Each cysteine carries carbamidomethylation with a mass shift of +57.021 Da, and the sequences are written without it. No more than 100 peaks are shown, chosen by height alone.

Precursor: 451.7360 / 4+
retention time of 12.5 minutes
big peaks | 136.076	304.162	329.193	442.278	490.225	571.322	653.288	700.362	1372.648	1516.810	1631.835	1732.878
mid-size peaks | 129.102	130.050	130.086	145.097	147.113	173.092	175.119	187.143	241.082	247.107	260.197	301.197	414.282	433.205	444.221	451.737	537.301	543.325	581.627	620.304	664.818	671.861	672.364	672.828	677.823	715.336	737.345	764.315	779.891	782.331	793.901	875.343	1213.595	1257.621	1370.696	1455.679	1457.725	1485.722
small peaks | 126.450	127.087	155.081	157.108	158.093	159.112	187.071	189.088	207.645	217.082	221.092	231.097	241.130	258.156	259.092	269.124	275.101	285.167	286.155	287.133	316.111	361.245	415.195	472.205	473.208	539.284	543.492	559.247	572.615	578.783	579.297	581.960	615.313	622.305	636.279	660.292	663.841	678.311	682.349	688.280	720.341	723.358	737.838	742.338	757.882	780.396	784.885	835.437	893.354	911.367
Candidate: ATDTRADEQERGITIK, 99%
Modified residues: none
Monoisotopic mass: 1802.9123 Da
Precursor error: +1.5 ppm
Bond coverage: 8 of 15
Ions assigned:
  129.102 y1-H2O
  130.086 y1-NH3
  145.097 a2
  147.113 y1
  155.081 b2-H2O
  173.092 b2
  260.197 y2
  316.111 internal-ADE
  361.245 y3
  444.221 internal-DTRA
  451.737 precursor⁴⁺
  537.301 y9²⁺
  559.247 b10²⁺
  1516.810 y13
  1631.835 y14
  1732.878 y15
Likely co-fragmented peptide: RTAIEEYGEER (3+, m/z 451.55): y1 175.119, b2 258.156, y2 304.162, b3 329.193, y3 433.205, b4 442.278, y4 490.225, b5 571.322, y5 653.288, b6 700.362, y6 782.331

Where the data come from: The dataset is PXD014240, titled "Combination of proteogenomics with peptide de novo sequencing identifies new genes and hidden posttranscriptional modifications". The sample under study is from Sordaria macrospora. Sample conditions: strain: R19027 (wild type); genotype: wild type; genome: PRJNA391581; material: mycelium; time: 7 days; medium: BMM liquid medium; method: trypsin digestion, pH 8. Proteins were digested with trypsin.